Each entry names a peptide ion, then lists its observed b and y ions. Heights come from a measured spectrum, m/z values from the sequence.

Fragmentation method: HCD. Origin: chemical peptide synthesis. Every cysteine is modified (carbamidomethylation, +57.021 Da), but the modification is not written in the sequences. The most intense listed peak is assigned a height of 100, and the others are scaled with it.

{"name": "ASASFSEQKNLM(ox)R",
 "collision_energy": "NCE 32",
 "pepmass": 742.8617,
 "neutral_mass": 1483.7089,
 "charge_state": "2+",
 "peaks": [[159.08, 48, "b2"], [175.12, 52, "y1"], [230.11, 19, "b3"], [317.15, 37, "b4"], [322.15, 15, "y2"], [403.22, 5, "y6^2+"], [435.24, 16, "y3"], [464.21, 12, "b5"], [511.26, 40, "y8^2+"], [549.28, 55, "y4"], [584.79, 42, "y9^2+"], [628.31, 73, "y10^2+"], [663.83, 40, "y11^2+"], [677.38, 48, "y5"], [707.34, 30, "y12^2+"], [805.43, 44, "y6"], [808.35, 10, "b8"], [934.48, 47, "y7"], [1021.51, 100, "y8"], [1050.49, 11, "b10"], [1163.57, 7, "b11"], [1168.58, 42, "y9"], [1255.61, 23, "y10"]]}

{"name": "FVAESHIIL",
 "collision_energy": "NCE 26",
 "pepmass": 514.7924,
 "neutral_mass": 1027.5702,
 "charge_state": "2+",
 "peaks": [[132.10, 7, "y1"], [245.19, 7, "y2"], [247.14, 47, "b2"], [318.18, 5, "b3"], [336.16, 2, "b6^2+"], [392.70, 12, "b7^2+"], [441.26, 1, "y8^2+"], [449.25, 3, "b8^2+"], [495.33, 2, "y4"], [582.36, 7, "y5"], [671.31, 9, "b6"], [711.40, 7, "y6"], [782.44, 100, "y7"], [784.40, 22, "b7"], [881.51, 9, "y8"], [897.48, 8, "b8"]]}

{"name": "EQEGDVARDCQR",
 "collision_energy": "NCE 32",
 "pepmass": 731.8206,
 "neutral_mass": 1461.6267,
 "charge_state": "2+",
 "peaks": [[175.12, 13, "y1"], [258.11, 6, "b2"], [303.18, 3, "y2"], [403.19, 2, "y6^2+"], [452.72, 100, "y7^2+"], [463.21, 42, "y3"], [510.24, 3, "y8^2+"], [538.75, 37, "y9^2+"], [559.20, 2, "b5"], [578.24, 9, "y4"], [603.27, 6, "y10^2+"], [667.30, 36, "y11^2+"], [885.41, 5, "b8"], [904.44, 5, "y7"], [1000.43, 31, "b9"], [1160.46, 3, "b10"], [1288.52, 6, "b11"]]}